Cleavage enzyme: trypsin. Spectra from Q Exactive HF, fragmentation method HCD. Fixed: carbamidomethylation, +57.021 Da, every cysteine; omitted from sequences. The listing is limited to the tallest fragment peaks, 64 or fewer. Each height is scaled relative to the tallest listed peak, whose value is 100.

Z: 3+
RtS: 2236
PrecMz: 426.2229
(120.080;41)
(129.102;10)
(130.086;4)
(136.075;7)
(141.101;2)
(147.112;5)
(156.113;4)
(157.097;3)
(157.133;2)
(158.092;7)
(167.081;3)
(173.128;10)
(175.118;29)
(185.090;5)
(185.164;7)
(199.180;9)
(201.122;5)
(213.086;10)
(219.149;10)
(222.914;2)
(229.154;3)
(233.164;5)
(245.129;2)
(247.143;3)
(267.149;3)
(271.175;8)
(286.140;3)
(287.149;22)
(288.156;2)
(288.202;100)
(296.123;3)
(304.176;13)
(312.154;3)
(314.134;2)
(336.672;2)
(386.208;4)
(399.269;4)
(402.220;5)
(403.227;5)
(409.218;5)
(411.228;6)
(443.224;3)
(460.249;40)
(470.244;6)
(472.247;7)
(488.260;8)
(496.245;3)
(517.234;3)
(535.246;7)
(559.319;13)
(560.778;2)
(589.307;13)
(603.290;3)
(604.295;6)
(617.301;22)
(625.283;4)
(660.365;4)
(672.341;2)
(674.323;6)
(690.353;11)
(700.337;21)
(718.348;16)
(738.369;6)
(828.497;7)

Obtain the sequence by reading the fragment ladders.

Precursor (3+) at m/z 426.2229: neutral mass 1275.647 Da.

y series, C-terminal end first, starting from the mass of water plus a proton (19.018):
y1 175.118: +156.100 = R
y2 288.202: +113.084 = L/I
y3 403.227: +115.025 = D
y4 460.249: +57.022 = G
y5 559.319: +99.070 = V
y6 660.365: +101.046 = T
Spacing between the final y ion and MH+: 616.29 = a gap, not read here

b ions: N-terminus first, starting mass one proton (1.007):
b2 304.176: +303.169 = possibly F + R (order not shown)
b4 488.260: +184.084 = possibly P + S (order not shown)
b5 617.301: +129.041 = E
b6 718.348: +101.047 = T

Putting the steps together: [gap 303.169][gap 184.084]ETVGDLR. This is not a full sequence. I and L are not distinguished.

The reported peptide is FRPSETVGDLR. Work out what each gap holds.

303.169 = FR (calculated 303.170)
184.084 = PS (calculated 184.085)
The peptide's calculated mass is 1275.657 Da.

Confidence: confident
Identified fragments: y2 (288.20); Imm-F (120.08); y4 (460.25); y1 (175.12); b2-NH3 (287.15); b5 (617.30); b6-H2O (700.34); b6 (718.35); y5 (559.32); a5 (589.31); b2 (304.18); a6 (690.35); int. VG-CO (129.10); int. TV-CO (173.13); y2-NH3 (271.18); b4 (488.26); y1-NH3 (158.09); b4-H2O (470.24); int. PS (185.09); y3 (403.23); int. TV (201.12); y6 (660.37); int. PS-H2O (167.08); int. GDL (286.14); y4-NH3 (443.22); int. PSE-H2O (296.12); int. VG (157.10); int. PSE (314.13)